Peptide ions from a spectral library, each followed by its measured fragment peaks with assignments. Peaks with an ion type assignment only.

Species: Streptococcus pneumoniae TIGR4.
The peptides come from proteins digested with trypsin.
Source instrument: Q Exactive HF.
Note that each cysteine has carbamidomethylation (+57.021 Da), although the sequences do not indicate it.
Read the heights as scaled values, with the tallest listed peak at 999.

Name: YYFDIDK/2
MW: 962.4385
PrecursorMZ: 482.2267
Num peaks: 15
84.0814 60 immonium K-NH3
86.0968 113 immonium L/I
120.0812 97 immonium F
129.1028 52 y1-H2O
130.0866 63 y1-NH3
136.0756 999 immonium Y
147.1136 109 y1
262.1398 136 y2
263.1004 55 int. FD
299.1384 221 a2
327.1375 32 b2
375.2231 114 y3
426.1651 62 int. YFD
490.2490 55 y4
637.3206 54 y5
Certainty: 99%

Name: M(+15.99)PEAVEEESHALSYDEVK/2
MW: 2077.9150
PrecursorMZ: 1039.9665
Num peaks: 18
181.0960 832 b2-CH4SO
217.0994 320 a2
245.0925 898 b2
246.1795 566 y2
298.1375 603 int. PEA
310.1382 488 b3-CH4SO
356.1247 353 b3-H2O
374.1438 686 b3
381.1780 756 b4-CH4SO
445.1749 999 b4
490.2592 425 y4
653.3102 483 y5
740.3411 879 y6
853.4057 579 y15^2
924.4598 701 y8
1061.5354 548 y9
1406.6410 511 y12
1535.6776 560 y13
Certainty: 99%

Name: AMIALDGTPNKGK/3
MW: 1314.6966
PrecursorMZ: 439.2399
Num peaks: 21
104.0533 85 immonium M
129.1010 195 y1-H2O
147.1118 55 y1
175.0927 999 a2
203.0853 410 b2
272.1680 70 y5^2
316.1724 101 b3
332.2286 117 y3
340.1986 276 int. PNK
446.2751 83 y4
456.2498 47 y9-H2O^2
500.7773 78 y10^2
526.3055 86 y5-NH3
543.3249 737 y5
644.3762 72 y6
683.3885 98 y7-H2O
701.3952 283 y7
798.4012 110 y8-H2O
816.4226 443 y8
929.5102 143 y9
1000.5267 92 y10
Certainty: 99%

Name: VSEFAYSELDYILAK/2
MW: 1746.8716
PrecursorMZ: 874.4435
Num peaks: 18
136.0759 999 immonium Y
147.1141 344 y1
159.1101 378 a2
169.0971 741 b2-H2O
187.1093 462 b2
199.0718 275 int. SE-H2O
217.0823 881 int. SE
218.1503 397 y2
219.1121 418 int. FA
298.1402 933 b3-H2O
316.1516 446 b3
331.2367 586 y3
364.1510 789 int. SEF
392.1830 373 int. LDY
435.1883 576 int. SEFA
444.3128 438 y4
607.3925 414 y5
1214.6345 635 y10
Certainty: 99%